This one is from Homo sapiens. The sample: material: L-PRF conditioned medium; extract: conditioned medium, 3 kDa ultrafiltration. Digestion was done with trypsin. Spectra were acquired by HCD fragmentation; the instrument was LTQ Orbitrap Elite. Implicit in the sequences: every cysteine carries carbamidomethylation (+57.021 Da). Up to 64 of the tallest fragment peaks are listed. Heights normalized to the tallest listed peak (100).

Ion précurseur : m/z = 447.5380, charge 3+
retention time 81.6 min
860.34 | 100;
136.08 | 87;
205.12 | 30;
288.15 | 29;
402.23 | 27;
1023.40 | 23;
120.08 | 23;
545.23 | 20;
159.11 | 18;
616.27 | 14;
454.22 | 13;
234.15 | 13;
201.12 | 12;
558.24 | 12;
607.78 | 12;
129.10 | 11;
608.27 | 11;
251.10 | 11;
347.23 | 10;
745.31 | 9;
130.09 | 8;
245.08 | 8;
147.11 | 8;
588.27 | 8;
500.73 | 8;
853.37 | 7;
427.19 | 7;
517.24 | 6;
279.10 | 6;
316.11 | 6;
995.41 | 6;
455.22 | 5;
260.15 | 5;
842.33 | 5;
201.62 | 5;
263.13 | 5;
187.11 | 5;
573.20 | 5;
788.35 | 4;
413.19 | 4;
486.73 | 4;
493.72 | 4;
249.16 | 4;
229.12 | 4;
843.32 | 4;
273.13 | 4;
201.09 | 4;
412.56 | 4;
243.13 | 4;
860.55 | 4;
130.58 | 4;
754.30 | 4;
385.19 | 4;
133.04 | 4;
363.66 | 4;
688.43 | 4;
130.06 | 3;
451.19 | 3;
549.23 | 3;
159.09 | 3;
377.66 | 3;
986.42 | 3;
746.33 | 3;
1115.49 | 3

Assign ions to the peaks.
[(133.04, "immonium C(cam)"), (136.08, "immonium Y"), (187.11, "y2-H2O"), (201.09, "int AE"), (201.12, "int LS"), (205.12, "y2"), (245.08, "int ED"), (251.10, "int DY-CO"), (260.15, "a2"), (279.10, "int DY"), (288.15, "b2"), (316.11, "int AED"), (517.24, "a4"), (545.23, "b4"), (573.20, "int PCAED"), (616.27, "b5"), (745.31, "b6"), (842.33, "b7-H2O"), (843.32, "b7-NH3"), (860.34, "b7"), (995.41, "a8"), (1023.40, "b8")]

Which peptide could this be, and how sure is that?
#1 RMPCAEDYLSV, probability 99%